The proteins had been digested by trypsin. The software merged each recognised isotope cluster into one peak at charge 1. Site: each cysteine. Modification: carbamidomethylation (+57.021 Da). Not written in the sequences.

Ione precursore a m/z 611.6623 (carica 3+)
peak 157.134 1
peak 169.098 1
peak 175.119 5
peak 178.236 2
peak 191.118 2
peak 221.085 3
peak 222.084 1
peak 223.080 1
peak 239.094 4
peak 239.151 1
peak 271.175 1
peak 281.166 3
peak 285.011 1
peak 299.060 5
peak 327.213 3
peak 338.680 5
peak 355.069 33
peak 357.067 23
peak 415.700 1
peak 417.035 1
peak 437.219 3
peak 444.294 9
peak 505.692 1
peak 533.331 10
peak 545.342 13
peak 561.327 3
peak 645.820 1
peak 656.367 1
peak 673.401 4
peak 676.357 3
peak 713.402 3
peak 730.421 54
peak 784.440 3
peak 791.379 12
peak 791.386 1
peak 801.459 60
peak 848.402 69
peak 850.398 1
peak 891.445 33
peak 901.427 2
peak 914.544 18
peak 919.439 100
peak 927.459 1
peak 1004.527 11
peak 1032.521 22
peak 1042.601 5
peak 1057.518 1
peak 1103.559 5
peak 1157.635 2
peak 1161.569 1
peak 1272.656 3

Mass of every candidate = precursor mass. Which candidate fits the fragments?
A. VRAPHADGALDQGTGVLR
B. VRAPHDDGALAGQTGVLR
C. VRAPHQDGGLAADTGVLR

B, peptide VRAPHDDGALAGQTGVLR. A count of matched b and y ions gives 9 for A, 20 for B and 7 for C.

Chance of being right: 99%
Annotated peaks: 169.098 int AP, 175.119 y1, 239.151 b2-NH3, 271.175 y2-NH3, 281.166 b5 2+, 327.213 b3, 338.680 b6 2+, 415.700 b8-H2O 2+, 444.294 y4, 533.331 a5, 545.342 y5, 561.327 b5, 656.367 y6-NH3, 673.401 y6, 676.357 b6, 713.402 y7-NH3, 730.421 y7, 784.440 y8-NH3, 791.379 b7, 801.459 y8, 848.402 b8, 891.445 a9, 901.427 b9-H2O, 914.544 y9, 919.439 b9, 1004.527 a10, 1032.521 b10, 1042.601 y11, 1103.559 b11, 1157.635 y12, 1272.656 y13